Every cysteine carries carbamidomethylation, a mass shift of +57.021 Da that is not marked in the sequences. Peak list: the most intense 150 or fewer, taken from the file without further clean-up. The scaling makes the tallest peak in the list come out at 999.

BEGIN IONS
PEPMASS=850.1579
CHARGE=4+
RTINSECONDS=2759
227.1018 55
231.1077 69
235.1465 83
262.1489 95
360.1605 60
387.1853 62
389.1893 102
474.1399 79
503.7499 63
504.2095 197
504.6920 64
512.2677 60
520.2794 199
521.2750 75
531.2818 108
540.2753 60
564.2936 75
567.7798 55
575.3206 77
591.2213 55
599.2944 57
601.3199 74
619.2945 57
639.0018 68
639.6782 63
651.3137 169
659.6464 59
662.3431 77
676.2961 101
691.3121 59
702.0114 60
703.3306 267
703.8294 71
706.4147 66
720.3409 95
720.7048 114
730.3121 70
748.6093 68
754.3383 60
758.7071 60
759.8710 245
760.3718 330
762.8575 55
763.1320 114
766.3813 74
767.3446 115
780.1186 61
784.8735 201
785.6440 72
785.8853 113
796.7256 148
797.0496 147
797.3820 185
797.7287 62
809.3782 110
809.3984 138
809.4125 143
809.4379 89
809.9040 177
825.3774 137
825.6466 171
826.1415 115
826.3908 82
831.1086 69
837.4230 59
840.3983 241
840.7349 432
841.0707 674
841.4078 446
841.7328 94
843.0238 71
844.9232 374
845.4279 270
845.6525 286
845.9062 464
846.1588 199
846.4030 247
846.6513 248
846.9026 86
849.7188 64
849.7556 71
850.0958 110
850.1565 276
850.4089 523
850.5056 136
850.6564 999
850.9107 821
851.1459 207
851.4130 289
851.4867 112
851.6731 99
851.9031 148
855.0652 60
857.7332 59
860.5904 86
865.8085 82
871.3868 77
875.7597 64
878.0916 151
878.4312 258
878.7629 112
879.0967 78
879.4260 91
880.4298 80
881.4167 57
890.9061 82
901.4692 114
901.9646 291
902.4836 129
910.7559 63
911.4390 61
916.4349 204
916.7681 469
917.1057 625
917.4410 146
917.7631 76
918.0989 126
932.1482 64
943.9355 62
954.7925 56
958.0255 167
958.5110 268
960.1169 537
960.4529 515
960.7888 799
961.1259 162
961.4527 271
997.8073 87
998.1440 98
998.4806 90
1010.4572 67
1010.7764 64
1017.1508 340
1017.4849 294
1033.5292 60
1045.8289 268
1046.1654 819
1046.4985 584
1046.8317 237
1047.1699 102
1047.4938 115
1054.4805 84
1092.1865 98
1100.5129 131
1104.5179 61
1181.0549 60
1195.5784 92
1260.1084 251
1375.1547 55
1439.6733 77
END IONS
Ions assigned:
235.1465	a2
262.1489	y2
360.1605	int LMD
389.1893	b4-H2O
520.2794	b5
601.3199	y17 3+
639.0018	y18 3+
651.3137	b6
676.2961	y6
703.3306	y13 2+
703.8294	y13 2+ 13C
759.8710	y14 2+
760.3718	y14 2+ 13C
796.7256	y22 3+
809.4125	y15 2+
840.3983	y23 3+
840.7349	y23 3+ 13C
841.0707	y23 3+ 13C2
841.4078	y23 3+ 13C3
844.9232	y16 2+
845.4279	y16 2+ 13C
845.6525	precursor-H2O 4+
845.9062	precursor-NH3 4+
846.1588	precursor-NH3 4+ 13C
846.4030	precursor-NH3 4+ 13C2
846.6513	precursor-NH3 4+ 13C3
850.1565	precursor 4+
850.4089	precursor 4+ 13C
850.6564	precursor 4+ 13C2
850.9107	precursor 4+ 13C3
878.0916	y24 3+
878.4312	y24 3+ 13C
878.7629	y24 3+ 13C2
879.0967	y24 3+ 13C3
901.4692	y17 2+
916.4349	y25 3+
916.7681	y25 3+ 13C
917.1057	y25 3+ 13C2
917.4410	y25 3+ 13C3
958.0255	y18 2+
960.1169	y26 3+
960.4529	y26 3+ 13C
960.7888	y26 3+ 13C2
961.1259	y26 3+ 13C3
997.8073	y27 3+
998.1440	y27 3+ 13C
998.4806	y27 3+ 13C2
1010.4572	b9
1045.8289	y29 3+
1046.1654	b29 3+
1046.4985	b29 3+ 13C
1046.8317	b29 3+ 13C2
1047.1699	b29 3+ 13C3
1260.1084	y23 2+
1439.6733	y26 2+
Putative peptide: VYSGLMDIMDDNELIAVIGHEIGHVANNDSR (toss-up, 50%) or VYSGLMDIMDDNELLAVIGHEIGHVANNDSR (toss-up, 50%)
I/L variants: identical fragment masses.
Observed mass: 3396.602 Da

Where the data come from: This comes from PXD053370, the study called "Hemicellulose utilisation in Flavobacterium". Organism of origin: Flavobacterium sp. F52. Whole-cell proteomics of Flavobacterium strains grown on xyloglucan versus glucose as sole carbon source to identify the machinery for xyloglucan utilisation. Triplicate cultures were compared by label-free quantification, revealing an induced polysaccharide utilisation locus (XyGUL). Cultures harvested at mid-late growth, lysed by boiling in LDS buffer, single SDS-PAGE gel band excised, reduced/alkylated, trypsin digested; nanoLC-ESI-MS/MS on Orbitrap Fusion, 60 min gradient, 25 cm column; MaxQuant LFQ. Sample conditions: material: whole cells; medium: minimal A medium with glucose. Digest: trypsin. The instrument was Orbitrap Fusion.